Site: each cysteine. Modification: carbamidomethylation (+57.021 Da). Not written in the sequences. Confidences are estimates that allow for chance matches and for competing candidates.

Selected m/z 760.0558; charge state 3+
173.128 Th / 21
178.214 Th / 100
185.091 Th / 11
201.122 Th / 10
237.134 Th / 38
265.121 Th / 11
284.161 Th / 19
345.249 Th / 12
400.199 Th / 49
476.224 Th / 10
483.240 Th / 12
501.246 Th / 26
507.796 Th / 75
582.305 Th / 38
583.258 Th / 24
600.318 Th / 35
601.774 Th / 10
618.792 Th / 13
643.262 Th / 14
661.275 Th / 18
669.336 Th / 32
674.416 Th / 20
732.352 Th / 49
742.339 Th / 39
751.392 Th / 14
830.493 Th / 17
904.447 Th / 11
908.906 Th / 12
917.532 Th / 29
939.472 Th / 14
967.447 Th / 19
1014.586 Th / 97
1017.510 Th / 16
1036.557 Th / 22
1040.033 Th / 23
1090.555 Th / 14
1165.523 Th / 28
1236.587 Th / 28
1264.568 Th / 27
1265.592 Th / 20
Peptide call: VTTVASHTSDSGVPSGVTEVVVK + a sodium ion in place of a proton (+21.982 Da) (site open) (confidence 40%)
Measured neutral mass: 2277.146 Da
Annotated peaks: 173.13 y3++ | 201.12 b2 | 284.16 b3-H2O | 345.25 y3 | 507.80 y10++ | 583.26 b12++ | 674.42 y6 | 830.49 y8 | 908.91 b19-H2O++ | 917.53 y9 | 939.47 y19++ | 967.45 b20++ | 1014.59 y10 | 1165.52 b12 | 1236.59 a13 | 1264.57 b13

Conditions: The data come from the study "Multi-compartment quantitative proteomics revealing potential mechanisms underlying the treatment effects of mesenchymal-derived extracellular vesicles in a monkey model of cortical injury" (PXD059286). Organism(s): Macaca mulatta. Experimental condition: material: depleted plasma; health: cortical injury of primary motor cortex; time: 14 days after injury (before second infusion). For digestion, trypsin was used. MS2 spectra: HCD, acquired on Orbitrap Fusion Lumos.